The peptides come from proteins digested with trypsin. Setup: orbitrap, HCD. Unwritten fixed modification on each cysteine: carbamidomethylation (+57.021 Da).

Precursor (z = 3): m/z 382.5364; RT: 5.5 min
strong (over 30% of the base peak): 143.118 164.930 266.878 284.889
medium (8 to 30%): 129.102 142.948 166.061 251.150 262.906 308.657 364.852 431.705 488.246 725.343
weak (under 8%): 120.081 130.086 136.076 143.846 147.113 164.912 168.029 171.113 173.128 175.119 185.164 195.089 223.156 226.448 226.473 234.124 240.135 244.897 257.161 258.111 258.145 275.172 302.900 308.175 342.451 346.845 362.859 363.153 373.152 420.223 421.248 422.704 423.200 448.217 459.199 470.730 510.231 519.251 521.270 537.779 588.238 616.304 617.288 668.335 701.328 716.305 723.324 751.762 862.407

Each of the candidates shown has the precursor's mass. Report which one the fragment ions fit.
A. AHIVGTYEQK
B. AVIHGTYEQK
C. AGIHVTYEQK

B
The number of matched b and y ions is 6 for A, 10 for B and 4 for C.

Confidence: 99%
What each peak is: 147.113 is y1, 275.172 is y2, 668.335 is y5, 725.343 is y6, 862.407 is y7, 431.705 is y7(2+), 488.246 is y8(2+), 537.779 is y9(2+), 171.113 is b2, 421.248 is b4, 129.102 is y1-18, 130.086 is y1-17, 257.161 is y2-18, 258.145 is y2-17, 422.704 is y7-18(2+), 423.200 is y7-17(2+), 143.118 is a2, 459.199 is internal HGTY, 136.076 is immonium Y